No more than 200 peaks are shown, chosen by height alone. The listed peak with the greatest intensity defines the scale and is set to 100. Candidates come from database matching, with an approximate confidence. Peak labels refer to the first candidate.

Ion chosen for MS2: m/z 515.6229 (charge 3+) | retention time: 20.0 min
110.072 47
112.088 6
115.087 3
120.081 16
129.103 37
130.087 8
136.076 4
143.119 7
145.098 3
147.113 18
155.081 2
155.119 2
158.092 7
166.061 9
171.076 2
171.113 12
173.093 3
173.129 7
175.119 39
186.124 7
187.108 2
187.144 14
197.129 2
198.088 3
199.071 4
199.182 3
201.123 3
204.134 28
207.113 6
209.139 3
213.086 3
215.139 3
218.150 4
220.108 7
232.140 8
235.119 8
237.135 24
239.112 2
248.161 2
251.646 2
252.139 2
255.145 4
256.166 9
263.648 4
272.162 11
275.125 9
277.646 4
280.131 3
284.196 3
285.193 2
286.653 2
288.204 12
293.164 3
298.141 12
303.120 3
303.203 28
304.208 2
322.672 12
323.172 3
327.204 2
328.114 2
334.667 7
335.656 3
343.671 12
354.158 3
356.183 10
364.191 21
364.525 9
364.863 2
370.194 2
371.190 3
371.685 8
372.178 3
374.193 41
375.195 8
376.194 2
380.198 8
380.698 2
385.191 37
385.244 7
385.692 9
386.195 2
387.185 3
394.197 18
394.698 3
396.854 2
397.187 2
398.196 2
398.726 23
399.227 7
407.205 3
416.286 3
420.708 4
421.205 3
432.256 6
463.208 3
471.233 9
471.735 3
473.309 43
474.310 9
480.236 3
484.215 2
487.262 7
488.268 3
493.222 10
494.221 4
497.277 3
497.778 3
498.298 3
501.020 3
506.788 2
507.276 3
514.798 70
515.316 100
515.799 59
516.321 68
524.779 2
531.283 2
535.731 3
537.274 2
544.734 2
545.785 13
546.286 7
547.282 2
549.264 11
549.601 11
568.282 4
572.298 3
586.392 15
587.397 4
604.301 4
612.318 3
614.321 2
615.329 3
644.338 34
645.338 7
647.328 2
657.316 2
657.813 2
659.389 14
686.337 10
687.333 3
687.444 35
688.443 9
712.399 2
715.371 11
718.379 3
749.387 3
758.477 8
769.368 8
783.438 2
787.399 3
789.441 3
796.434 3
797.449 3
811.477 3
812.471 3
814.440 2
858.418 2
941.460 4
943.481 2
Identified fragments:
| m/z | ion |
|---|---|
| 110.072 | Imm-H |
| 129.103 | y1-H2O |
| 130.087 | y1-NH3 |
| 143.119 | internal-IG-CO |
| 145.098 | internal-TA-CO |
| 147.113 | y1 |
| 155.081 | internal-TA-H2O |
| 171.113 | internal-IG |
| 173.093 | internal-TA |
| 186.124 | y2-H2O |
| 187.108 | y2-NH3 |
| 187.144 | internal-TI-CO |
| 197.129 | internal-TI-H2O |
| 204.134 | y2 |
| 209.139 | a2 |
| 215.139 | internal-TI |
| 235.119 | internal-HP |
| 237.135 | b2 |
| 272.162 | internal-TIG |
| 275.125 | internal-HH |
| 277.646 | b5-H2O^2 |
| 284.196 | internal-IGI |
| 285.193 | y3-H2O |
| 286.653 | b5^2 |
| 303.203 | y3 |
| 304.208 | y3 isotope |
| 327.204 | internal-GIVG |
| 334.667 | b6-H2O^2 |
| 343.671 | b6^2 |
| 356.183 | b3-H2O |
| 372.178 | internal-HHP |
| 374.193 | b3 |
| 375.195 | b3 isotope |
| 385.191 | b7-H2O^2 |
| 385.244 | internal-TIGI |
| 385.692 | b7-H2O^2 isotope |
| 386.195 | b7-H2O^2 2nd isotope |
| 394.197 | b7^2 |
| 394.698 | b7^2 isotope |
| 416.286 | y4 |
| 420.708 | b8-H2O^2 |
| 471.233 | b9-H2O^2 |
| 471.735 | b9-H2O^2 isotope |
| 473.309 | y5 |
| 474.310 | y5 isotope |
| 480.236 | b9^2 |
| 572.298 | b5 |
| 586.392 | y6 |
| 587.397 | y6 isotope |
| 686.337 | b6 |
| 687.444 | y7 |
| 688.443 | y7 isotope |
| 758.477 | y8 |
| 769.368 | b7-H2O |
| 858.418 | b8 |
| 941.460 | b9-H2O |
Hits:
1. VHHPTNTATIGIVGK [99%]
Chemical formula: C68H113N21O20; Calculated mass: 1543.8471 Da; Precursor mass error: -0.1 ppm; Bond coverage: 12 of 14; Protein: CTP synthase (pyrG, Q0RFC7); Protein positions: 288-302; Species: Frankia alni; Neutral mass: 1543.847 Da; Residues whose order the peaks leave open: V1-H2, P4-T5

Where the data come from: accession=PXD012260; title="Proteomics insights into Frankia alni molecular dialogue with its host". Taxonomy: Frankia alni ACN14a. Protease used: trypsin. Measured on Q Exactive.